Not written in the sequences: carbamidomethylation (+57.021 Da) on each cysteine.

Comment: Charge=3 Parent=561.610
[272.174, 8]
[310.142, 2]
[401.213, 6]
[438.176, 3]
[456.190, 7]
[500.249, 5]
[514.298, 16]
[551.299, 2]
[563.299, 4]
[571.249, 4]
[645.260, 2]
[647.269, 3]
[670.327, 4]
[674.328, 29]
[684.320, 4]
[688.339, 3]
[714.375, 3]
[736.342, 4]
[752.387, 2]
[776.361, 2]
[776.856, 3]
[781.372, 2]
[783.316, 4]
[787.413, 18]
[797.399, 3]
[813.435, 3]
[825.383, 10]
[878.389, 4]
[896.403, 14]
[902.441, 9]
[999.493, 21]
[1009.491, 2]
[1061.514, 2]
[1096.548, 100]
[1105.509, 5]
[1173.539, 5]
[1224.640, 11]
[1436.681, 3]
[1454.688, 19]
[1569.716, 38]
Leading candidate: LDDDKPPDICLEPR, very high
Calculated monoisotopic mass: 1681.7981 Da
Cleavages seen: 11 of 13
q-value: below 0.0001
Source protein: PHD finger protein 24 (Phf24, Q80TL4)
Location: 111-124
Precursor neutral mass: 1681.808 Da
Order taken from the database: P13-R14
Peak annotations:
y2	272.174
y3	401.213
y4	514.298
y5	674.328
y6	787.413
y7	902.441
y8	999.493
y8 2+	500.249
y9	1096.548
y10	1224.640
y12	1454.688
y13	1569.716
b6	684.320
b7	781.372
b8	896.403
b9	1009.491
y12-H2O	1436.681
y13-H2O 2+	776.361
y13-NH3 2+	776.856
b8-H2O	878.389
internal-PPD	310.142

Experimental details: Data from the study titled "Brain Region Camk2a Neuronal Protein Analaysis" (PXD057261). Organism of origin: Mus musculus. Brain tissue sonicated in urea/SDS lysis buffer, lipid and nucleic acid removal, pre-clearing, enrichment of azide-labelled proteins on DBCO agarose beads, digestion, desalting; nanoElute C18 25 cm, 32 min gradient, timsTOF Pro DDA-PASEF. Experimental condition: extract: BONCAT-labelled protein enrichment (DBCO beads). Enzymatic digestion was performed using trypsin. Data were collected on timsTOF Pro.